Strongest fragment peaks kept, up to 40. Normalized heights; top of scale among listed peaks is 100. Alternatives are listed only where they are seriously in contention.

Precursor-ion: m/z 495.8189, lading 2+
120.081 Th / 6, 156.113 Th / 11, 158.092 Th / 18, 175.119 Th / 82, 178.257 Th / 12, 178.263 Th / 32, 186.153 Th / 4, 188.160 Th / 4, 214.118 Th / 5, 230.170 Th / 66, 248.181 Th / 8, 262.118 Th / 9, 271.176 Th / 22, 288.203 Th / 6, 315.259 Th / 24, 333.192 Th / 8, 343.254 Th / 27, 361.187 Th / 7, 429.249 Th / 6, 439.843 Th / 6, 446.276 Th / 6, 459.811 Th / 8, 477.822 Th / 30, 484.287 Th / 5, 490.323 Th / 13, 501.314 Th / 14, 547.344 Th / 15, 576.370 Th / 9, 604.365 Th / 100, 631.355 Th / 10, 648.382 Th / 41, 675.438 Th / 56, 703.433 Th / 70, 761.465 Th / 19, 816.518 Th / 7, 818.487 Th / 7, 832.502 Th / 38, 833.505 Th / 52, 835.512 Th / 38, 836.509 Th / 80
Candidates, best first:
#1 (+229.16)-LFGGVLR [confident]
Modified residues: a TMT 6/10/11-plex tag on the N-terminus
Chemical formula: C44[13C]4H80N11[15N]O10
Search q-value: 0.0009
Order not fixed by the main ion series: none
Marked peaks: 604.365 b4+, 175.119 y1+, 703.433 b5+, 230.170 intact tag, 675.438 a5+, 648.382 y6+, 343.254 b1+, 315.259 a1+, 271.176 y2-NH3+, 158.092 y1-NH3+, 547.344 b3+, 501.314 y5+, 490.323 b2+, 631.355 y6-NH3+, 262.118 internal-FGG, 576.370 a4+, 361.187 internal-FGGV, 816.518 b6+, 120.081 Imm-F, 288.203 y2+, 214.118 internal-GGV, 484.287 y5-NH3+

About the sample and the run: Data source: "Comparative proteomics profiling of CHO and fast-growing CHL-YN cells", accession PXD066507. Sample species: Cricetulus griseus. Recorded for this sample: tmt channels: CHO-K1-IgG cells, CHL-YN-IgG cells, lung tissue (triplicates); fraction: 23. The protease used was trypsin. The instrument in this experiment was Orbitrap Fusion Lumos; ions were fragmented by HCD.